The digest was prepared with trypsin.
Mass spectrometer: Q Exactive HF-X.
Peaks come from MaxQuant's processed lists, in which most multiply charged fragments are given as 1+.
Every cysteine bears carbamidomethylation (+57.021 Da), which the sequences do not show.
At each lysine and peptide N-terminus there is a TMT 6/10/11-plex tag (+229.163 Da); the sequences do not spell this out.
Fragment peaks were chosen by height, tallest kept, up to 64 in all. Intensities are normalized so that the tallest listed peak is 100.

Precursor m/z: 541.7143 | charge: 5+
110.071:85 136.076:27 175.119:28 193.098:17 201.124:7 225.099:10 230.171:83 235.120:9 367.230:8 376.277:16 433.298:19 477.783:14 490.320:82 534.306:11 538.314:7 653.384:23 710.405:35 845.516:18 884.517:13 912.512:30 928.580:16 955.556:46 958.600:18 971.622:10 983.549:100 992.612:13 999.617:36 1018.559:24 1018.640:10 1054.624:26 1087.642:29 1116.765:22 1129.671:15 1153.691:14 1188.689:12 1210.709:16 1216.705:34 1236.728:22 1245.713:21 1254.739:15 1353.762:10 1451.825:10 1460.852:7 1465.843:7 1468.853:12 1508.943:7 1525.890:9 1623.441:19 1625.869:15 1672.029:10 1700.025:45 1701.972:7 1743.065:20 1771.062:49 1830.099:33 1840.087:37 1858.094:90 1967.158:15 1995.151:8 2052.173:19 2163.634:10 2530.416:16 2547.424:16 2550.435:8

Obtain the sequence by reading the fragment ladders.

Precursor record: m/z 541.7143 | charge 5+ | neutral mass 2703.535 Da.

y series, C-terminal residue first, counted from water plus a proton (19.018):
y1 376.277: +357.259 = K(+229.16)
y2 433.298: +57.021 = G
y3 490.320: +57.022 = G
y4 653.384: +163.064 = Y
y5 710.405: +57.021 = G
MH+ exceeds the last y ion by 1994.14, corresponding to an unread stretch

Reading from the N-terminal end, the b series starts at a proton (1.007):
b ion 845.516: +844.509 = an unread stretch
b ion 958.600: +113.084 = L/I
b ion 1087.642: +129.042 = E
b ion 1188.689: +101.047 = T
b ion 1245.713: +57.024 = G
b ion 1700.025: +454.312 = a gap that may be K(+229.16) + P (this step gives no order)
b ion 1771.062: +71.037 = A
b ion 1858.094: +87.032 = S
b ion 1995.151: +137.057 = H
b ion 2052.173: +57.022 = G

Reading, N- to C-terminus: [844.509 Da]LETG[454.312 Da]ASHGYGGK (unresolved stretches are given as masses). Mass does not tell L from I, so L stands for either.

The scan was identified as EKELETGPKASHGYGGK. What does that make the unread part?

The gap of 844.509 is [TMT6plex]-EK[TMT6plex]E, calculated 844.506.
The gap of 454.312 is PK[TMT6plex], calculated 454.311.
Whole peptide: calculated 2703.537 Da, measured 2703.535.

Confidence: 99%
Assignments:
Imm-H: 110.071
Imm-Y: 136.076
int SH: 225.099
intact tag: 230.171
y1+: 376.277
y2+: 433.298
y3+: 490.320
prec-NH3^5: 538.314
y4+: 653.384
y5+: 710.405
b3+: 845.516
b4+: 958.600
b5+: 1087.642
b6+: 1188.689
b7+: 1245.713
a9+: 1672.029
b9+: 1700.025
a10+: 1743.065
b10+: 1771.062
a11+: 1830.099
b11-H2O+: 1840.087
b11+: 1858.094
a12+: 1967.158
b12+: 1995.151
b13+: 2052.173